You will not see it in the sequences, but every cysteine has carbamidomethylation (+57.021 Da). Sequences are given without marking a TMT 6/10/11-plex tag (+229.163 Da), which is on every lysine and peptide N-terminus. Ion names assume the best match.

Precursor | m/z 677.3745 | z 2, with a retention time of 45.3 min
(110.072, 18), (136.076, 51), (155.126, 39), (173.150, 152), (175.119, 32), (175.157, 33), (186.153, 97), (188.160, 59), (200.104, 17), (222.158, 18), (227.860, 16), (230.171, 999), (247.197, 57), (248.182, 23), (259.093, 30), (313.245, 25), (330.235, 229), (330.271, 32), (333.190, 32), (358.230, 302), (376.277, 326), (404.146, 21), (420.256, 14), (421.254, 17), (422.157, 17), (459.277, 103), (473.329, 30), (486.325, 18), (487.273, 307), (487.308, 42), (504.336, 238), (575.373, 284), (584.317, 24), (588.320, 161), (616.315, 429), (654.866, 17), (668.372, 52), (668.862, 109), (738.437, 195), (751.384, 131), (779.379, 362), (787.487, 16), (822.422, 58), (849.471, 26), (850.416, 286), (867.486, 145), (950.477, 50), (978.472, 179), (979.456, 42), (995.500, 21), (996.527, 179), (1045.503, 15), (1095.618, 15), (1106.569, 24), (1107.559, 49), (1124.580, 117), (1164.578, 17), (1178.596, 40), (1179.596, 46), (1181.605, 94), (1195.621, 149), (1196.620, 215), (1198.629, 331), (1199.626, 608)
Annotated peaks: y1 at 376.28; y2 at 504.34; y3 at 575.37; y4 at 738.44; y5 at 867.49; y6 at 996.53; b1 at 358.23; b2 at 487.27; b3 at 616.32; b4 at 779.38; b5 at 850.42; b6 at 978.47; y2-H2O at 486.33; y2-NH3 at 487.31; y5-H2O at 849.47; a1 at 330.24; a2 at 459.28; a3 at 588.32; a4 at 751.38; a5 at 822.42; a6 at 950.48; parent-H2O 2+ at 668.37; parent-NH3 2+ at 668.86; internal AQ at 200.10; internal EE at 259.09; internal EEY-H2O at 404.15; internal EEY at 422.16; imm. Y at 136.08; whole tag at 230.17
Candidate: QEEYAQK
Conf.: 99%
Mods: only the fixed ones; Theoretical neutral mass: 1352.7342 Da; Matched intensity: 68%; Source protein: La protein homolog (La, P40796); Location: 236-242; Taxon: Drosophila melanogaster

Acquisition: Organism of origin: Drosophila melanogaster. Conditions of this sample: extract: iPOND streptavidin pull-down of EdU-labelled nascent chromatin; multiplexed conditions: EdU pulse and thymidine chase replicates. enzyme=trypsin. Precursor fragmentation: HCD.